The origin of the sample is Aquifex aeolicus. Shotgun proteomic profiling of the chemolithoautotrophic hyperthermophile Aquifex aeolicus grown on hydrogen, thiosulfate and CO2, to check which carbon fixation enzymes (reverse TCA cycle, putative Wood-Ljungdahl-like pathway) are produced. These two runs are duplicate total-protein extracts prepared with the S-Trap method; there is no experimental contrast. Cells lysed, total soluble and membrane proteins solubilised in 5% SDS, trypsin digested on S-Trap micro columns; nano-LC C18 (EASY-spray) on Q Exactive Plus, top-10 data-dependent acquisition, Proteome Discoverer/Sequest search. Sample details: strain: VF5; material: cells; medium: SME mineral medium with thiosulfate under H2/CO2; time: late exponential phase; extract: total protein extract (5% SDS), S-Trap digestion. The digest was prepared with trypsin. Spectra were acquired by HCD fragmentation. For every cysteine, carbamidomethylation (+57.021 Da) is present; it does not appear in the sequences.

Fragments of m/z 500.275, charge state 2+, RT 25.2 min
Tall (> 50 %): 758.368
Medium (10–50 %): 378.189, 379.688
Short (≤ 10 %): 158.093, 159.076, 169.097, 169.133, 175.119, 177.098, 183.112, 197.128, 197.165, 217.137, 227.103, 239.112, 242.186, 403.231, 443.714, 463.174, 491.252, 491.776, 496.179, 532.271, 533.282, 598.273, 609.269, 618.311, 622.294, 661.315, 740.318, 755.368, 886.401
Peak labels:
y(1)-NH3: 158.093
y(1): 175.119
internal PE: 227.103
b(2): 242.186
y(6)^2: 379.688
y(3): 403.231
y(4): 532.271
y(5): 661.315
y(6): 758.368
Ranking: {"IKPEEVER": "confident, 99%"}
Formula: C43H74N12O15 | Theoretical neutral mass: 998.5397 Da | Explained intensity: 67% | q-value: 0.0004 | Protein match: Large ribosomal subunit protein uL13 (rplM, O67722) | Residues the ladder does not order: I1-K2, V6-E7